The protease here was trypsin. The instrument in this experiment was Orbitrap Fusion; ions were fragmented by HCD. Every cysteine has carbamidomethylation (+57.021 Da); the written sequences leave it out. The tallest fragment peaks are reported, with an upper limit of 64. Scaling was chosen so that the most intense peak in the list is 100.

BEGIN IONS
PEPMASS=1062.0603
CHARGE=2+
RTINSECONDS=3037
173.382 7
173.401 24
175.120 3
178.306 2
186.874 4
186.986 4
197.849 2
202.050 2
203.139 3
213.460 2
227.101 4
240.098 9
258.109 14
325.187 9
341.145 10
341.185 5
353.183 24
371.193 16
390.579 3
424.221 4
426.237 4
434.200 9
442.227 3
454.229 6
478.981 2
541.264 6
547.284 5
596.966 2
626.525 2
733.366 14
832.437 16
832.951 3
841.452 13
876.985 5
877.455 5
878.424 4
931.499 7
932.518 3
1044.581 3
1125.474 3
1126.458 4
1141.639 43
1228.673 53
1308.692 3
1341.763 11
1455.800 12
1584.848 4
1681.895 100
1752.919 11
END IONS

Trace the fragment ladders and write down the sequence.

The precursor ion (m/z 1062.0603, charge 2+) has a neutral mass of 2122.106 Da.

y series, C-terminal residue first, counted from water plus a proton (19.018):
y1 175.120: +156.102 = R
y 434.200: +259.080 = a gap consistent with C(+57.02) + V, or M + Q
y 547.284: +113.084 = L/I
y 733.366: +186.082 = W
y 832.437: +99.071 = V
y 931.499: +99.062 = V
y 1044.581: +113.082 = L/I
y 1141.639: +97.058 = P
y 1228.673: +87.034 = S
y 1341.763: +113.090 = L/I
y 1455.800: +114.037 = N
y 1584.848: +129.048 = E
y 1681.895: +97.047 = P
y 1752.919: +71.024 = A
Whole peptide (MH+) minus the last y ion: 370.19 = residues left unassigned

In the b series, reading runs from the N-terminus and begins at a proton (1.007):
b2 258.109: +257.102 = a gap consistent with A + W, or C(+57.02) + P, or E + Q
b3 371.193: +113.084 = L/I
b4 442.227: +71.034 = A

Together the steps give (257.102 Da)LAPENLSPLVVWL(259.080 Da)R, with each open stretch written as its mass. L stands for leucine or isoleucine, which have the same mass.

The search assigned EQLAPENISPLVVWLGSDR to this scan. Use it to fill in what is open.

257.102 = EQ (calculated 257.101)
259.080 = GSD (calculated 259.080)
Its calculated mass is 2122.106 Da, and the precursor gives 2122.106.

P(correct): 0.99
Identified fragments: y1 = 175.120; int(PE) = 227.101; b2-H2O = 240.098; b2 = 258.109; int(PEN) = 341.145; b3-H2O = 353.183; b3 = 371.193; b4-H2O = 424.221; y4 = 434.200; b4 = 442.227; int(PENI) = 454.229; int(PENIS) = 541.264; y5 = 547.284; y6 = 733.366; y7 = 832.437; y15++ = 841.452; b8-H2O = 877.455; b8-NH3 = 878.424; y8 = 931.499; y9 = 1044.581; y10 = 1141.639; y11 = 1228.673; y12 = 1341.763; y13 = 1455.800; y14 = 1584.848; y15 = 1681.895; y16 = 1752.919